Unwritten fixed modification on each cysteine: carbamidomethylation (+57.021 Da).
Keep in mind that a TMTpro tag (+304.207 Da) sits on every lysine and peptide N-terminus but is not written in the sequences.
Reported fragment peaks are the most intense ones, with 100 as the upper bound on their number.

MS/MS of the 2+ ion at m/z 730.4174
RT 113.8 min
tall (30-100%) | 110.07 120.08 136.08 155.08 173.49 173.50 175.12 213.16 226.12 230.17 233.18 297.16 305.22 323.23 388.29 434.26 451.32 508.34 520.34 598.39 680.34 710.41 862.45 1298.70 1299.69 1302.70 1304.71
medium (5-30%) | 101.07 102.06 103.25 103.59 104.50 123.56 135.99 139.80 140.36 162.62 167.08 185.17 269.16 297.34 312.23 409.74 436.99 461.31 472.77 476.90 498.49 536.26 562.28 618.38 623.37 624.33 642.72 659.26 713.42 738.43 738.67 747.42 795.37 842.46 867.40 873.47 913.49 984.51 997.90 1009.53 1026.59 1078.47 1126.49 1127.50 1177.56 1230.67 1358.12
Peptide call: EIAQ[Deamidated]DFK
ID confidence: 0.99
Close rivals: none close
Mods: deamidation on Q4
Monoisotopic mass: 1458.8215 Da
Backbone bonds with an ion: 6 of 6
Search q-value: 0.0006
Precursor neutral mass: 1458.820 Da
Stretches of unproven order: none
Peak annotations: 102.06 = imm. E | 120.08 = imm. F | 305.22 = whole tag | 434.26 = b1+ | 451.32 = y1+ | 598.39 = y2+ | 618.38 = b3+ | 713.42 = y3+ | 747.42 = b4+ | 842.46 = y4+ | 862.45 = b5+ | 913.49 = y5+ | 1009.53 = b6+ | 1026.59 = y6+

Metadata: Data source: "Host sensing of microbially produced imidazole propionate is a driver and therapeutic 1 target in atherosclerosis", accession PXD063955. The sample derives from Mus musculus. The digestion used trypsin. MS2 spectra: HCD, acquired on Orbitrap Fusion.